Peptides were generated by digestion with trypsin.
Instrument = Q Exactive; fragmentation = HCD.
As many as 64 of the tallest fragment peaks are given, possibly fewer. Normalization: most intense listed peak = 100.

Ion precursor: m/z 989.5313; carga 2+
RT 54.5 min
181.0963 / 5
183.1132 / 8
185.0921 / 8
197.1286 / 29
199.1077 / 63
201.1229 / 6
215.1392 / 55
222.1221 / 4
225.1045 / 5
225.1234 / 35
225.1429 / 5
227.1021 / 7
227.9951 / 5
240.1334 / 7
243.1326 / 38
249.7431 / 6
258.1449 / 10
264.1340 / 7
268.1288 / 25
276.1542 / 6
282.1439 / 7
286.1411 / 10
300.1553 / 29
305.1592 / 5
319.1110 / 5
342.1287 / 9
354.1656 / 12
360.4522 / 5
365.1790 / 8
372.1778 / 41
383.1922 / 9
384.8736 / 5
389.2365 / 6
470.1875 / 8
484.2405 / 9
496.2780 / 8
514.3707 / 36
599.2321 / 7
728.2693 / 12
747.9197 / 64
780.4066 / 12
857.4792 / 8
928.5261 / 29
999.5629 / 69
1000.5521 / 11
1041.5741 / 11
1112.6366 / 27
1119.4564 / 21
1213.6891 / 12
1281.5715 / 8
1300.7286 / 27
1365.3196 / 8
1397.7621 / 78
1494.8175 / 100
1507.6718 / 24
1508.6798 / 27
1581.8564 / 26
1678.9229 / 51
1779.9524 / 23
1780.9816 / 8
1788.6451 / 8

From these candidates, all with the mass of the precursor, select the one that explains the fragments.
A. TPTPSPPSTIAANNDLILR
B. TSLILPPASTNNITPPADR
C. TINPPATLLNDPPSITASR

TPTPSPPSTIAANNDLILR (A). Matched b and y fragment ions: 16 for A, 0 for B and 1 for C.

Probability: 99%
Ion assignments:
m/z 181.0963: b2-H2O
m/z 185.0921: internal-PS
m/z 197.1286: internal-TI-H2O
m/z 199.1077: b2
m/z 215.1392: internal-TI
m/z 268.1288: internal-TPS-H2O
m/z 282.1439: b3-H2O
m/z 286.1411: internal-TPS
m/z 300.1553: b3
m/z 383.1922: internal-PTPS
m/z 484.2405: b5
m/z 496.2780: internal-PPSTI
m/z 514.3707: y4
m/z 747.9197: y14++
m/z 857.4792: y7
m/z 928.5261: y8
m/z 999.5629: y9
m/z 1112.6366: y10
m/z 1213.6891: y11
m/z 1300.7286: y12
m/z 1397.7621: y13
m/z 1494.8175: y14
m/z 1581.8564: y15
m/z 1678.9229: y16
m/z 1779.9524: y17